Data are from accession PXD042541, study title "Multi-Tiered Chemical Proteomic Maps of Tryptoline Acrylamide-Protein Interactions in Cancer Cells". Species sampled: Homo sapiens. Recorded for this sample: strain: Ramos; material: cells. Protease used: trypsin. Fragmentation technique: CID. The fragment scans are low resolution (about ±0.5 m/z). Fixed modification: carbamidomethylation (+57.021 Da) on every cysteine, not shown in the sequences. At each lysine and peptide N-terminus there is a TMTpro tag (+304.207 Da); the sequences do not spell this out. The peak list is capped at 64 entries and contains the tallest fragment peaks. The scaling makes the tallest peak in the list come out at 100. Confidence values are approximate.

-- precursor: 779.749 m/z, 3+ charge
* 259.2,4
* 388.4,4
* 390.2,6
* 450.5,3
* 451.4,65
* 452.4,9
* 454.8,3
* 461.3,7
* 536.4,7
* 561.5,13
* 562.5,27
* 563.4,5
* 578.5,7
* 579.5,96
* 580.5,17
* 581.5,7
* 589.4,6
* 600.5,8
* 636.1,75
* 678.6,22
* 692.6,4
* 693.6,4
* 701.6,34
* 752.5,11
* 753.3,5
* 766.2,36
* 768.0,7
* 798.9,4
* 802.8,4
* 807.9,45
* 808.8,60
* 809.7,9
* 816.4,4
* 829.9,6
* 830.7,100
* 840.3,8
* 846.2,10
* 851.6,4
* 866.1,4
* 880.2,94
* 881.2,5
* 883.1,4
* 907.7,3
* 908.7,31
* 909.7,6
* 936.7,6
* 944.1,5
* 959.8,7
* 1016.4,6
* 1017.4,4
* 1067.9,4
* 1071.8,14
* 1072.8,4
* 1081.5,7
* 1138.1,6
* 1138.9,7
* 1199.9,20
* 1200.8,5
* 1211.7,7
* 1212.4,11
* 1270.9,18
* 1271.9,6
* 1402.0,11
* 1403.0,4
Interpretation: FEEVVYQAMEEVQK
Conf.: 99%
Share of listed intensity explained: 72% | Bond coverage: 9 of 13 | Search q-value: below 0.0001 | From protein: Transforming acidic coiled-coil-containing protein 3 (TACC3, Q9Y6A5) | Position in protein: 679-692 | Protein's organism: Homo sapiens | Precursor neutral mass: 2336.225 Da
Ions assigned: 451.4 -> y1, 562.5 -> y2-NH3, 579.5 -> y2, 580.5 -> y2 isotope, 600.5 -> b7++, 636.1 -> b8++, 678.6 -> y3, 701.6 -> b9++, 766.2 -> b10++, 807.9 -> y4, 830.7 -> b11++, 880.2 -> b12++, 908.7 -> b5, 909.7 -> b5 isotope, 936.7 -> y5, 1067.9 -> y6, 1071.8 -> b6, 1072.8 -> b6 isotope, 1138.9 -> y7, 1199.9 -> b7, 1200.8 -> b7 isotope, 1270.9 -> b8, 1271.9 -> b8 isotope, 1402.0 -> b9, 1403.0 -> b9 isotope